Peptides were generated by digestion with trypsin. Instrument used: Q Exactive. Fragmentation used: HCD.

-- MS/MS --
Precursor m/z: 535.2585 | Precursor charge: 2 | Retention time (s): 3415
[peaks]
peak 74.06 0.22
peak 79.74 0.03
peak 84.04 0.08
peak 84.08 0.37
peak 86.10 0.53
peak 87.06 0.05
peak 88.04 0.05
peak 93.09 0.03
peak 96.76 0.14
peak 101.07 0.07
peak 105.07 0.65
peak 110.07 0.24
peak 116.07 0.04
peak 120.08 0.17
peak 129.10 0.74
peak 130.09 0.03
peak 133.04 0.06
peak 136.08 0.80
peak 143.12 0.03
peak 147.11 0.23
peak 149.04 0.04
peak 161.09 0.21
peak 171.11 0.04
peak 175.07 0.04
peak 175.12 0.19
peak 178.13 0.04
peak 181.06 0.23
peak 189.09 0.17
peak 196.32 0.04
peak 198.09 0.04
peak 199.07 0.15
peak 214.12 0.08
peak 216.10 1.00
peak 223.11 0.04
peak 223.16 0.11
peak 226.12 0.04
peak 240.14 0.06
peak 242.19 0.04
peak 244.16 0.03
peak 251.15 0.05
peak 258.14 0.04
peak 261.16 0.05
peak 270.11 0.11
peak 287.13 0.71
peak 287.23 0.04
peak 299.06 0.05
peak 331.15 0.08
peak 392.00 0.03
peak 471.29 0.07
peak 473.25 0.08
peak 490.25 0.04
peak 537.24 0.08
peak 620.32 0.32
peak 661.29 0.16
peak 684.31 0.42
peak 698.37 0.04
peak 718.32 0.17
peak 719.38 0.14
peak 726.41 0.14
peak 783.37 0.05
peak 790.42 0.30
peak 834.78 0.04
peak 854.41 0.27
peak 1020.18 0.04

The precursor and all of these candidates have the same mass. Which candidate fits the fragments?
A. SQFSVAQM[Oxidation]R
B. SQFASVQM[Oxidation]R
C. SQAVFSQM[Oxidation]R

C, SQAVFSQM[Oxidation]R. Matched b and y ion counts: 4 for A, 3 for B and 7 for C.

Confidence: very strong, 99%
Ions assigned:
  84.04 Imm-Q-NH3
  101.07 Imm-Q
  120.08 Imm-F
  175.12 y1
  198.09 b2-H2O
  199.07 b2-NH3
  216.10 b2
  270.11 b3-NH3
  287.13 b3
  473.25 y4-CH4SO
  537.24 y4
  620.32 y5-CH4SO
  684.31 y5
  719.38 y6-CH4SO
  783.37 y6
  790.42 y7-CH4SO
  854.41 y7